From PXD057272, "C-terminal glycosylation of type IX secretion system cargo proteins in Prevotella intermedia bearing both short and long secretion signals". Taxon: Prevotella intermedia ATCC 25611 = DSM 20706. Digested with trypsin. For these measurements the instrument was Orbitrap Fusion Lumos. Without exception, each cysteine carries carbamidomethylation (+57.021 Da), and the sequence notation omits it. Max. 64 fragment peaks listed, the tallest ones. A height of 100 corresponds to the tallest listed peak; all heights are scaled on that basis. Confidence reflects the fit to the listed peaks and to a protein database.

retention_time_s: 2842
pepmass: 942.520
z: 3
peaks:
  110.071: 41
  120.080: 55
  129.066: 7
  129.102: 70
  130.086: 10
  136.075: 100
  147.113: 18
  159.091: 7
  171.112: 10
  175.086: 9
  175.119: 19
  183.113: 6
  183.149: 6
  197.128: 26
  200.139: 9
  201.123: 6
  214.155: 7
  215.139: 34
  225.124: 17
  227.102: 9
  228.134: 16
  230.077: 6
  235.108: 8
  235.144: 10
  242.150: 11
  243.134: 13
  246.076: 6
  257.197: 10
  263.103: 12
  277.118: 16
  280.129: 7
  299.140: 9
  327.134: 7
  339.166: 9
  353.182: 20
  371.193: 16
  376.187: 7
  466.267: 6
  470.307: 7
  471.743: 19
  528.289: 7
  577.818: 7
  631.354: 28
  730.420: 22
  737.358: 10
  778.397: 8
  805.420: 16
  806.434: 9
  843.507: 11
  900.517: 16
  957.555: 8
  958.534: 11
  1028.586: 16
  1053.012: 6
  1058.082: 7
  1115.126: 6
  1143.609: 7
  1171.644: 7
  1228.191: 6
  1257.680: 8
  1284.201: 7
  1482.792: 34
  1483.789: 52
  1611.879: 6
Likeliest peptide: no confident match
Neutral mass: 2824.538 Da